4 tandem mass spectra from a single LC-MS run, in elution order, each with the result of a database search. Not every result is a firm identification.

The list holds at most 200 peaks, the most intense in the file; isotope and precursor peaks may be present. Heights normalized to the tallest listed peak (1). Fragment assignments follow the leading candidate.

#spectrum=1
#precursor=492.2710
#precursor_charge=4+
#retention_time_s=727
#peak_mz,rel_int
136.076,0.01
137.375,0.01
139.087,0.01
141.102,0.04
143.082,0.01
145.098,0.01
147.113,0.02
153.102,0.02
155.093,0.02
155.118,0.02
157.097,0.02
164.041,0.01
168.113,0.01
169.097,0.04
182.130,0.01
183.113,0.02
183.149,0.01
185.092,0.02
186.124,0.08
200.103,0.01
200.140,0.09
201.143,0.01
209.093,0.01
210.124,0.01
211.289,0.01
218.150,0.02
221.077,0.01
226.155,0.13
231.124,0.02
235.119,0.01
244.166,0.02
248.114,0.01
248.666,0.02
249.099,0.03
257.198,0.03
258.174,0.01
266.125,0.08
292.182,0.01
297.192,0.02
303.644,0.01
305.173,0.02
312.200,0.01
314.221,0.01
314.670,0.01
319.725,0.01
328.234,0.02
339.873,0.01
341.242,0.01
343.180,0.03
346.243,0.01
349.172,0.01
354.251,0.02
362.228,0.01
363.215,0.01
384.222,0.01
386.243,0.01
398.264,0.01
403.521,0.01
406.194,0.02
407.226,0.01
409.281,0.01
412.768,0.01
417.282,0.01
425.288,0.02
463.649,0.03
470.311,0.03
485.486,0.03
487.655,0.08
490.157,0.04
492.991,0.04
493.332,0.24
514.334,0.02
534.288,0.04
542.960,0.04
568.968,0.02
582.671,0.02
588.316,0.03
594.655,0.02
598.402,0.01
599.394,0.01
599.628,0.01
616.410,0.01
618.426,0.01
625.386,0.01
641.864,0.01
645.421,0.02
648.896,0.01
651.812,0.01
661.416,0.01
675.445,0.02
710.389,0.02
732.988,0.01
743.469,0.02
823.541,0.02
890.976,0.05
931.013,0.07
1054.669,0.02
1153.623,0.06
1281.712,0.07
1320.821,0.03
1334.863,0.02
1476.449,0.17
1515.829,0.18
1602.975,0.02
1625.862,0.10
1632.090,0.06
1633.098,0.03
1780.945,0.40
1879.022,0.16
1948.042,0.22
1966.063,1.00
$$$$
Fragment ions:
- y2 +DS, 221.077
- y3 +K, 349.172
- y4 +G, 406.194
- y5 +K, 534.288
- y10, 1153.623
- y11 +K, 1281.712
- y13 +PH, 1515.829
- y15 +HQ, 1780.945
- y15^2, 890.976
- b2 +GK, 186.124
- b6^2, 343.180
- b7^2 +K, 407.226
- b15^3, 582.671
- b16^2 +D, 931.013
- b2-H2O, 168.113
- b2-NH3, 169.097
- b3-H2O, 305.173
- precursor, 1966.063
- int. KKG, 314.221
- int. PHK, 363.215
- immonium Y, 136.076
Interpretation: GKHQPHKVTQYKKGKDS
Match confidence: 95%
Bonds covered: 9 of 16
Measured neutral mass: 1965.055 Da
Order taken from the database: G1-K2, H3-Q4, P5-H6, V8-K12

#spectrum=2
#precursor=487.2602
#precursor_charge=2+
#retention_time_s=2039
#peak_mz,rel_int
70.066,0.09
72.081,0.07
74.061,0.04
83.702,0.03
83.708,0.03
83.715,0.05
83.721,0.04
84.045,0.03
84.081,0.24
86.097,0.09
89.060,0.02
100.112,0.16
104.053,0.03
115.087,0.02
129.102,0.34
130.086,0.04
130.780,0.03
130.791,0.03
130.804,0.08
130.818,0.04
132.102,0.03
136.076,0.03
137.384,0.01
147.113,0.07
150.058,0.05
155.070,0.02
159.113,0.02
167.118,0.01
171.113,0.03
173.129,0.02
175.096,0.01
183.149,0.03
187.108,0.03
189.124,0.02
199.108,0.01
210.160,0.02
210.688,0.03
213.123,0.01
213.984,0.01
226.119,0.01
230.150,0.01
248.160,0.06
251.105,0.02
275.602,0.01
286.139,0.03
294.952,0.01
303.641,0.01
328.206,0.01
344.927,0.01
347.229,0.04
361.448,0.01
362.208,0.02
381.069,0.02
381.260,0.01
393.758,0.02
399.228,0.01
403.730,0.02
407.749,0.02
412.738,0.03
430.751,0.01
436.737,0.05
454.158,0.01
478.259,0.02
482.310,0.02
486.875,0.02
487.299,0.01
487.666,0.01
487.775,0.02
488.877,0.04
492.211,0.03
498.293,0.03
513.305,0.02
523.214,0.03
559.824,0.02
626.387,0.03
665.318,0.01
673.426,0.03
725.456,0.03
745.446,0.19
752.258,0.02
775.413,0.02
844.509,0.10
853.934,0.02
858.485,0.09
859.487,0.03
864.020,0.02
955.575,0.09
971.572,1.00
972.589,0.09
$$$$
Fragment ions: none
Interpretation: no reliable match
Measured neutral mass: 972.506 Da

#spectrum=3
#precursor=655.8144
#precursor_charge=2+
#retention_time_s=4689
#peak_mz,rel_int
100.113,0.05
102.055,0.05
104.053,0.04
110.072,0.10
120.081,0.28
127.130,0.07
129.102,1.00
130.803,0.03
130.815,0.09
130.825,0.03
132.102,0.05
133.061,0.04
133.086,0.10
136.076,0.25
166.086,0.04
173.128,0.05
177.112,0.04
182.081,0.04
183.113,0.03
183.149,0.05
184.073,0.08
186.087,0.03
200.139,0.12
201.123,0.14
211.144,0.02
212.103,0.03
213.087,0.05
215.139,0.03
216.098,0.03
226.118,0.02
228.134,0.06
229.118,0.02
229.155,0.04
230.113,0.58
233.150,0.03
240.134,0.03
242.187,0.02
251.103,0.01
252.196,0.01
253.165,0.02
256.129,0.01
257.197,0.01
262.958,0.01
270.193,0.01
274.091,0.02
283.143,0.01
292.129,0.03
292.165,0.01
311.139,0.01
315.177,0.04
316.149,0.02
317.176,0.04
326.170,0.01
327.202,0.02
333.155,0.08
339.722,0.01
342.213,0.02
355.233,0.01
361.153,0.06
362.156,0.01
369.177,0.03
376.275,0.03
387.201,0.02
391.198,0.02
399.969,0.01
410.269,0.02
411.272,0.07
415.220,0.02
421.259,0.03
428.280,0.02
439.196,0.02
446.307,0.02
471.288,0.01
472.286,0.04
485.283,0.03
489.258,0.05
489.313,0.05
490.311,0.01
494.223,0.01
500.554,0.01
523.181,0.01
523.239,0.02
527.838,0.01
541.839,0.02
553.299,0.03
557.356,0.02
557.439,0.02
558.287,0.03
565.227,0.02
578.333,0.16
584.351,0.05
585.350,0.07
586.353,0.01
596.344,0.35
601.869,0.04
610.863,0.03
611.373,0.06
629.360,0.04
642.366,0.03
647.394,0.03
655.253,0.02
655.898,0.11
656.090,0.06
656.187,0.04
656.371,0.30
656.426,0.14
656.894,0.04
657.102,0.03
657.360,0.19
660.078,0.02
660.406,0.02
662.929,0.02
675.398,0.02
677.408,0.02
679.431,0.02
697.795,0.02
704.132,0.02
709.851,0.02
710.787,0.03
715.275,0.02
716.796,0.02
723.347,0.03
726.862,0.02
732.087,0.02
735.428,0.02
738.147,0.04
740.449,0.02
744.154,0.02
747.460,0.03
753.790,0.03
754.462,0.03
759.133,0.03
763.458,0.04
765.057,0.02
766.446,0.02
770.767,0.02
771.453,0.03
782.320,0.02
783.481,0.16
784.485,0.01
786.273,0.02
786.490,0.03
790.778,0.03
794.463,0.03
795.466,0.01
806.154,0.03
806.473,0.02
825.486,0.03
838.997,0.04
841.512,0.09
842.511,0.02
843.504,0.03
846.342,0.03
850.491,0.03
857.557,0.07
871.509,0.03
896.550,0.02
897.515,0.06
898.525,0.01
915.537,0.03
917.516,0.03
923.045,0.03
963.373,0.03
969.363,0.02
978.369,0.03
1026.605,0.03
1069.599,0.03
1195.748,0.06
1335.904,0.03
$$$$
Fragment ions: none
Interpretation: unknown
Measured neutral mass: 1309.614 Da

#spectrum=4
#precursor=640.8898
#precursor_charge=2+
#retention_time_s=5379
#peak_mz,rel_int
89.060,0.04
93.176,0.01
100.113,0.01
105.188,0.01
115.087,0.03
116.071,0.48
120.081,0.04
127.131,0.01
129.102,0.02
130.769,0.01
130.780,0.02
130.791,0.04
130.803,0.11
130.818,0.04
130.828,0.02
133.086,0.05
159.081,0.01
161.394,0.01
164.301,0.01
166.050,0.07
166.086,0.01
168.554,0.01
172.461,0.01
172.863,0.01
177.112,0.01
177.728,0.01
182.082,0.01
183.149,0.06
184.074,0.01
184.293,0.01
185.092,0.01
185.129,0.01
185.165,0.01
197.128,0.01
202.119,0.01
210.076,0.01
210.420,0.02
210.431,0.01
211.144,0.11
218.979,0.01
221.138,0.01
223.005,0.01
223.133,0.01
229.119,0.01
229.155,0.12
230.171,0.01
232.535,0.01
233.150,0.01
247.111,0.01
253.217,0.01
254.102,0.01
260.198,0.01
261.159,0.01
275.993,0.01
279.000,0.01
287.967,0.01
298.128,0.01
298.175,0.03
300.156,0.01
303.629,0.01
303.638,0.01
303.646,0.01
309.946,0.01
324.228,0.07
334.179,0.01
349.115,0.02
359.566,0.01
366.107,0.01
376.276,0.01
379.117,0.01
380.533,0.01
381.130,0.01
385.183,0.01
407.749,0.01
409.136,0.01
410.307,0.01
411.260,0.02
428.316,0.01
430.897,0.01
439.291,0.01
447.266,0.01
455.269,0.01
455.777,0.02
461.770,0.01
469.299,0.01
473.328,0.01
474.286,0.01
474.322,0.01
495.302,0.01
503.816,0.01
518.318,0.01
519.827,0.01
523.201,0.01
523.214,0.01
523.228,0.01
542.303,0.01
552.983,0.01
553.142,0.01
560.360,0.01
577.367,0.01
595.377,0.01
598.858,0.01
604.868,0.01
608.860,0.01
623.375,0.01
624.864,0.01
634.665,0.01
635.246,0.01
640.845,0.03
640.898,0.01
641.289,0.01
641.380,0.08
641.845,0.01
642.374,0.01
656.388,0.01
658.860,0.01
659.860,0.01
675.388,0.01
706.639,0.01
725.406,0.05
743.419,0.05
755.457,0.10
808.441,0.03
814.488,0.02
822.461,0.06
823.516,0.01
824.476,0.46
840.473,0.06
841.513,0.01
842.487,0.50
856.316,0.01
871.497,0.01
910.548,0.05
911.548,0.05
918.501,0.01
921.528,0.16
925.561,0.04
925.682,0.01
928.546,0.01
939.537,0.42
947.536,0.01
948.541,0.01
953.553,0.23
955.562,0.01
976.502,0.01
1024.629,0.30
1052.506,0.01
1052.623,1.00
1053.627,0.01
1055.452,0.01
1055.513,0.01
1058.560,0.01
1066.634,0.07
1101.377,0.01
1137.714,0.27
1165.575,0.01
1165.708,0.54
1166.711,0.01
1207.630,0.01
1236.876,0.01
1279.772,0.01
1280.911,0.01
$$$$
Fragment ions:
- y1 +P, 116.071
- y2 +L, 229.155
- y4 +PL, 439.291
- y9, 928.546
- b2 +VP, 197.128
- b5 +RAA, 495.302
- b7 +FL, 755.457
- b8 +S, 842.487
- b9 +P, 939.537
- b10 +L, 1052.623
- b11 +L, 1165.708
- y2-H2O, 211.144
- y3-H2O, 324.228
- y10-H2O, 1066.634
- b8-H2O, 824.476
- b9-H2O, 921.528
- a8, 814.488
- a9, 911.548
- a10, 1024.629
- a11, 1137.714
- int. SP, 185.092
- int. FL, 261.159
- int. LSP, 298.175
- int. LSPL, 411.260
- int. PRAAFL, 656.388
- immonium F, 120.081
- b10 isotope, 1053.627
- b11 isotope, 1166.711
Interpretation: VPRAAFLSPLLP
Match confidence: 90%
Bonds covered: 8 of 11
Measured neutral mass: 1279.765 Da
Order taken from the database: V1-P2, F6-L7

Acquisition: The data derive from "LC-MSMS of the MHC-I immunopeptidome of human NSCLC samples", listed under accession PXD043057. The sample material stems from Homo sapiens. Experimental condition: material: lung tumor tissue; clinical group: non-small cell lung carcinoma; extract: MHC class I immunoprecipitation (W6/32), eluted peptides. Sample preparation did not include digestion with a protease. The measurements were made on orbitrap.